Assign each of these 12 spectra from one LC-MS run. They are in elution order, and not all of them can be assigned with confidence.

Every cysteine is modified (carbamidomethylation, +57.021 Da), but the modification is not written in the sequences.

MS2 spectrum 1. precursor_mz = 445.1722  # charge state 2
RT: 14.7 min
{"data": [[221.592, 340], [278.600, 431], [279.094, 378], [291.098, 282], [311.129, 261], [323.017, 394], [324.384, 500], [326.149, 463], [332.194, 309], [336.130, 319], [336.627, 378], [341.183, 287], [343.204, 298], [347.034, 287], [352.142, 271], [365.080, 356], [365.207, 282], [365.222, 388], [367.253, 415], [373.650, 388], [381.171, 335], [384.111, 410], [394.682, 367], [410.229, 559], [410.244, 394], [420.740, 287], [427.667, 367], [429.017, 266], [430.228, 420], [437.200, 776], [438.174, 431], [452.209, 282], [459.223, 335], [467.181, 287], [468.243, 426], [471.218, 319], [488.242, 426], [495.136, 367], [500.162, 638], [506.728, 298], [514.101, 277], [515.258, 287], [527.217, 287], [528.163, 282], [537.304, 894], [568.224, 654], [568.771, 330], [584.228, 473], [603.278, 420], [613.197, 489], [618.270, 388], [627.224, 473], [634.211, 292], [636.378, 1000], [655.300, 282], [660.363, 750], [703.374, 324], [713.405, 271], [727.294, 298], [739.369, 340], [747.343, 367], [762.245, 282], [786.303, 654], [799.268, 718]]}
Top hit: no reliable match

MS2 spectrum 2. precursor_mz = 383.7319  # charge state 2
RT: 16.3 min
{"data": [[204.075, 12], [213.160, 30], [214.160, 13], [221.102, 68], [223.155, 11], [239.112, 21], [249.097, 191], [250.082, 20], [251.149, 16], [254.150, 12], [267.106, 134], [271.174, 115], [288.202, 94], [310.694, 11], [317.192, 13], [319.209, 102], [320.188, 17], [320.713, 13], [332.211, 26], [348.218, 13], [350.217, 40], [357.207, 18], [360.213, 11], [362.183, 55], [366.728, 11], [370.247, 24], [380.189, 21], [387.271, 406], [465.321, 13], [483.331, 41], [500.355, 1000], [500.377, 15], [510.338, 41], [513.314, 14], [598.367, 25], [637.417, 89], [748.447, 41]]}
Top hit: APPALAAR - 60%
Ions assigned: 317.192 y3 | 598.367 y6 | 348.218 y7(2+)

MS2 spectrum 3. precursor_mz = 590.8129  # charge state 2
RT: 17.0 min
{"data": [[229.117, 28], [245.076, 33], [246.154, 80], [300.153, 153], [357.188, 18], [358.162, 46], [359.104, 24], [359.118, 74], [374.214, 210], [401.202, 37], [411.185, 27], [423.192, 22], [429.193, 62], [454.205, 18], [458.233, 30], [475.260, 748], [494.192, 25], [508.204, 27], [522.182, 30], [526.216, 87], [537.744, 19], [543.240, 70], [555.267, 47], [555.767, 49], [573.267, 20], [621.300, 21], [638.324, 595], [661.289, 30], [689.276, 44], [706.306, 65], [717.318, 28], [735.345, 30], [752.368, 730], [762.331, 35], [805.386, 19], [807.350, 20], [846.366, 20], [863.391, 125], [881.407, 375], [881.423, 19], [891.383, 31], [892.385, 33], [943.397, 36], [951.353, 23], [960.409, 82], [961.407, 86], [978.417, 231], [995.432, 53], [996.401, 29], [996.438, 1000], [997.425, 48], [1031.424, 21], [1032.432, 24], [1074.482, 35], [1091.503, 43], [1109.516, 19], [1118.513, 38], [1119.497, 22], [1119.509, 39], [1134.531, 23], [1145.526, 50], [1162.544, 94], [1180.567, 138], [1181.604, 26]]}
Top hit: no peptide assigned
A peptide near this m/z would explain some peaks: ALDENYTQAR, 2+, precursor 590.78. Ions: 246.154 y2 | 300.153 b3 | 374.214 y3 | 475.260 y4 | 543.240 b5 | 638.324 y5 | 706.306 b6 | 752.368 y6 | 807.350 b7 | 881.407 y7 | 996.438 y8 | 1109.516 y9

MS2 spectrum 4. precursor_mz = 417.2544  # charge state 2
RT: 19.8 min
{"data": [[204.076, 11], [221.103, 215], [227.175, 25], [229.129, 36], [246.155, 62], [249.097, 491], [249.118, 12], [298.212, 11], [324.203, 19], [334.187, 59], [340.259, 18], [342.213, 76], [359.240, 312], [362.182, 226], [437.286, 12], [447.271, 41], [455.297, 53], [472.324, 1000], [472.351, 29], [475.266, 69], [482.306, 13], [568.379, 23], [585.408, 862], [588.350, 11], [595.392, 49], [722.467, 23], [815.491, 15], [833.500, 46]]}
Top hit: ALMSKRK - 40%
Ions assigned: 833.500 parent

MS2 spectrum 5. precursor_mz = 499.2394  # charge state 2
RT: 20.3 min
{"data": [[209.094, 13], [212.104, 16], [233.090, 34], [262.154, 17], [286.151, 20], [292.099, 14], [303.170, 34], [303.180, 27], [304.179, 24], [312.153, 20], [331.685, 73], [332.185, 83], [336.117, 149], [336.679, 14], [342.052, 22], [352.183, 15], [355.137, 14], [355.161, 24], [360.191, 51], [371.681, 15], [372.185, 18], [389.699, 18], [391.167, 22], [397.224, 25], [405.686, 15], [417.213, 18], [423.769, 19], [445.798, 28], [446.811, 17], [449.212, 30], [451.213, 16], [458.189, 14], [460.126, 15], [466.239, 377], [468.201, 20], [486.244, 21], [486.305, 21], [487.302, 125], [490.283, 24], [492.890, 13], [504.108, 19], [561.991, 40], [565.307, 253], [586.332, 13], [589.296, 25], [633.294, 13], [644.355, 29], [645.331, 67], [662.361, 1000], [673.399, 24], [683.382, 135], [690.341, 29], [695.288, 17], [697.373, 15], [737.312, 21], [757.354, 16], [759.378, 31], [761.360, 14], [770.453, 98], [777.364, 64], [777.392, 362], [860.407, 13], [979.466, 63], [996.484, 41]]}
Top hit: not identified

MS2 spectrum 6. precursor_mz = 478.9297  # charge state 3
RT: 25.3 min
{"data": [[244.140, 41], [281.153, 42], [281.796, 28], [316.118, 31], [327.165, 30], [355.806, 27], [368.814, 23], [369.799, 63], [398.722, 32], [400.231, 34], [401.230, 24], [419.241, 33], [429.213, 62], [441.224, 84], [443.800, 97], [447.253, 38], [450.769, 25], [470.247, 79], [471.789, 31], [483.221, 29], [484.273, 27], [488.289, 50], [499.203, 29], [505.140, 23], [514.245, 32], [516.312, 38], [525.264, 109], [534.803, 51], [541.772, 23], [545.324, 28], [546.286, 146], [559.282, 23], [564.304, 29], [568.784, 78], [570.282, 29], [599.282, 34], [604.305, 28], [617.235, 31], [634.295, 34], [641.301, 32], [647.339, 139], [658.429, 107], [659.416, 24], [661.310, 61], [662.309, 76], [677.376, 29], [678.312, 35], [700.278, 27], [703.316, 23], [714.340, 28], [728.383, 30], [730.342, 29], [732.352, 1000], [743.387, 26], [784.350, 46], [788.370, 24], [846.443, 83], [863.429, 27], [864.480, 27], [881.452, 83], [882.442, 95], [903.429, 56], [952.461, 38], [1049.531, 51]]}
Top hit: unidentified

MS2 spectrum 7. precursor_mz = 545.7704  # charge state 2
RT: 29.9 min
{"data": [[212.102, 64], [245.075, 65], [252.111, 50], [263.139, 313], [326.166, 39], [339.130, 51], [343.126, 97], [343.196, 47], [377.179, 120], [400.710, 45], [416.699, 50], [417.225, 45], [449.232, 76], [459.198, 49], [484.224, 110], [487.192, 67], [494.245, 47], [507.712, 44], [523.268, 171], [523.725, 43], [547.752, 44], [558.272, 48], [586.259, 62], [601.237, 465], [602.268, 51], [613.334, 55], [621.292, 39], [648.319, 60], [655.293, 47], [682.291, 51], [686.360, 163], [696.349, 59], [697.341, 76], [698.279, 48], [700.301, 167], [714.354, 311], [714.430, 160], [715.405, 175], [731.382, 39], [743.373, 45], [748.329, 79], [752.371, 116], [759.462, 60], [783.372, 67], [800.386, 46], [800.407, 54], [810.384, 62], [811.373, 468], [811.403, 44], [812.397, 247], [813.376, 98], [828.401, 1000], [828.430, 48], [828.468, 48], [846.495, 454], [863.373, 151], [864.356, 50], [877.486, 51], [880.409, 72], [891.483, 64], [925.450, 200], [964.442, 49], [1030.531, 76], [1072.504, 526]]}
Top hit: unknown

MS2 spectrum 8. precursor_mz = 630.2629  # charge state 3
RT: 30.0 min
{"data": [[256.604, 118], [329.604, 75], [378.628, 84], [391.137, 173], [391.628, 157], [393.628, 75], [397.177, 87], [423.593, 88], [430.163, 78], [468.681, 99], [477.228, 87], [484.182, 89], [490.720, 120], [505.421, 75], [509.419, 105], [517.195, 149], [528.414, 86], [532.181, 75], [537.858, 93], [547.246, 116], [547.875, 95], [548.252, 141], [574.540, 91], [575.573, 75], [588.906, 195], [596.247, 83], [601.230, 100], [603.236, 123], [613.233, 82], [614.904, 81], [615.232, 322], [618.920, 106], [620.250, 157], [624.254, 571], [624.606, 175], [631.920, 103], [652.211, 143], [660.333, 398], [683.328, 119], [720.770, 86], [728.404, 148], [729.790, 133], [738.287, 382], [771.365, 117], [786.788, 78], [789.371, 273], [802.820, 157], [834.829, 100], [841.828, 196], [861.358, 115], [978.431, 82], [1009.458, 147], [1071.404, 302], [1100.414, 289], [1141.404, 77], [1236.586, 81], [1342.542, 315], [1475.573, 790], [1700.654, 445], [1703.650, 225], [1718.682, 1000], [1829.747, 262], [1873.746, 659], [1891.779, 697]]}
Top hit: unknown

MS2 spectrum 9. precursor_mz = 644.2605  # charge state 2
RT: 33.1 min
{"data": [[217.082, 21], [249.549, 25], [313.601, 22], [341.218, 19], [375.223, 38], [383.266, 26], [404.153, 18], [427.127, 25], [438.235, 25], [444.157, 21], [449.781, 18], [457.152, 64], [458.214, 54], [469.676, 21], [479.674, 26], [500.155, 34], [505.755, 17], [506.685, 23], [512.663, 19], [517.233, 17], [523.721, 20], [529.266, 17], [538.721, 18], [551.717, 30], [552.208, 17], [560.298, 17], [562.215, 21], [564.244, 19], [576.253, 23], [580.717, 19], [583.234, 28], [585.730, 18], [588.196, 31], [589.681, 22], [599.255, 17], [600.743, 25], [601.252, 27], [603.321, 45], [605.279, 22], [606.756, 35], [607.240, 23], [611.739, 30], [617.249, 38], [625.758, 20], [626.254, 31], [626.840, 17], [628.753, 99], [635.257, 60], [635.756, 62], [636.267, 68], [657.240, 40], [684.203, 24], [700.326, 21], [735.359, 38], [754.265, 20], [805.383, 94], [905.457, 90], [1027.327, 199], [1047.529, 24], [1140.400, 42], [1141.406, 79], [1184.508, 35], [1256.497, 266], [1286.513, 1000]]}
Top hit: unassigned

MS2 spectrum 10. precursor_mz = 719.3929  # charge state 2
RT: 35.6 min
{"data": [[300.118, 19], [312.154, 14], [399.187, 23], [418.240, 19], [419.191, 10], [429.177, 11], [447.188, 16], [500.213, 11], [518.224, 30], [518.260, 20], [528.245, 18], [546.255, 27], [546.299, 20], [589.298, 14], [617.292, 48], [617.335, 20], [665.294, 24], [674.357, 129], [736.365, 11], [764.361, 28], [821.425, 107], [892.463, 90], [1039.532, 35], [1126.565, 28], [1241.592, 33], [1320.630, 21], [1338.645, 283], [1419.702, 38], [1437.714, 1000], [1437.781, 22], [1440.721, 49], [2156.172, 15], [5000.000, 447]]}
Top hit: unknown
A peptide near this m/z would explain some peaks: VPDSFAFGAQSVGR, 2+, precursor 719.36. Ions: 312.154 b3 | 399.187 b4 | 418.240 y4 | 546.255 b5 | 546.299 y5 | 617.292 b6 | 617.335 y6 | 674.357 y7 | 764.361 b7 | 821.425 y8 | 892.463 y9 | 1039.532 y10 | 1126.565 y11 | 1241.592 y12 | 1338.645 y13

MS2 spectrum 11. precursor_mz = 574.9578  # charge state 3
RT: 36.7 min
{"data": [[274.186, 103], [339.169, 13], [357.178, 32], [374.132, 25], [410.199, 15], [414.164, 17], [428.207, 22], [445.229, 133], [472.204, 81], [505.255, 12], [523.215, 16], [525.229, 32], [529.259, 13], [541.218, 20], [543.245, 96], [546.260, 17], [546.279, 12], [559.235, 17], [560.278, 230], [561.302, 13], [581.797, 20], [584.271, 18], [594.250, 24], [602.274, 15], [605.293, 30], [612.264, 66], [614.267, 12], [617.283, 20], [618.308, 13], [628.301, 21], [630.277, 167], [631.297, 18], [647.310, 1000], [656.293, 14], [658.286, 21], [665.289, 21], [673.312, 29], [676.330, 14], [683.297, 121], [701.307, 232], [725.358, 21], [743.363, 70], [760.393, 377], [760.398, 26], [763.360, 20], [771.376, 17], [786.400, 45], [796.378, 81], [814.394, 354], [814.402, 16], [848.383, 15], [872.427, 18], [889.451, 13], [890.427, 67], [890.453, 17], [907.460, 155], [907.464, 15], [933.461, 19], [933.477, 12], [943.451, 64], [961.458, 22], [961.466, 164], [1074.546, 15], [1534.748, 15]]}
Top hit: no confident match
A peptide near this m/z would explain some peaks: APTSADSALFLSNGDVR, 3+, precursor 574.29. Ions: 274.186 y2 | 357.178 b4 | 560.278 y5 | 630.277 b7 | 647.310 y6 | 701.307 b8 | 760.393 y7 | 814.394 b9 | 907.464 y8 | 961.466 b10 | 1074.546 b11

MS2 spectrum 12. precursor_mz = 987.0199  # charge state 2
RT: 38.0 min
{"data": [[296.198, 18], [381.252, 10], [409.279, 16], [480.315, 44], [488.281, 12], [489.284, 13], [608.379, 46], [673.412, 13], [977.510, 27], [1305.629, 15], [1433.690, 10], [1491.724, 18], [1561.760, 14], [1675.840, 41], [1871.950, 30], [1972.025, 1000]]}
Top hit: not identified

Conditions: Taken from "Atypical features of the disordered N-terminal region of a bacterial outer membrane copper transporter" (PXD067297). The material is from Caulobacter vibrioides NA1000. Sample conditions: strain: NA1000; medium: PYE. Peptides were generated by digestion with trypsin. Instrument = timsTOF Pro.